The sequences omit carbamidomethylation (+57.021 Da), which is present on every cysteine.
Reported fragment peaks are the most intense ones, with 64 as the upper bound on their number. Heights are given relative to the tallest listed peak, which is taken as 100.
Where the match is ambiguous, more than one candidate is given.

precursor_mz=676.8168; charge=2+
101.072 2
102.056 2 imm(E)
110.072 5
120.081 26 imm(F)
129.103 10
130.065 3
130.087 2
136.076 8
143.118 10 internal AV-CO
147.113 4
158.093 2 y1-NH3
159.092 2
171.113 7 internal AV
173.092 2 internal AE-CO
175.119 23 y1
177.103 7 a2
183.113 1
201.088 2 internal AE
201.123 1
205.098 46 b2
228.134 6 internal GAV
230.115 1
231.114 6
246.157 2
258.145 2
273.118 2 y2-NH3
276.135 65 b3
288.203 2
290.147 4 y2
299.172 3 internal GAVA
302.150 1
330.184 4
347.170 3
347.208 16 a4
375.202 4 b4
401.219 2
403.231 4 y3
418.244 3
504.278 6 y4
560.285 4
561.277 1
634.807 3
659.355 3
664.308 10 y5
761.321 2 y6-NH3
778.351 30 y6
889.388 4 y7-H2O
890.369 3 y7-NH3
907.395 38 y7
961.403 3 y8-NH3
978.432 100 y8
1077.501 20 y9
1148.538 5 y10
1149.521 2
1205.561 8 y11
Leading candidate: FGAVAENCTLDR
Estimated confidence: 99%
Theoretical neutral mass: 1351.6190 Da
Mass error: -0.0 ppm
Share of listed intensity explained: 86%
From protein: Phosphoenolpyruvate carboxykinase (ATP), glycosomal (P13735)
Location: 279-290
Observed mass: 1351.619 Da
Residues whose order the peaks leave open: none

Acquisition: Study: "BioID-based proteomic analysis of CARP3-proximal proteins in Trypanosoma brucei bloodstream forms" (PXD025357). The sample comes from Trypanosoma brucei. Experimental condition: material: cells; time: bloodstream form. The digest was prepared with trypsin. Tandem mass spectra were obtained on Q Exactive. Note that fragments of known charge are reported as if singly charged.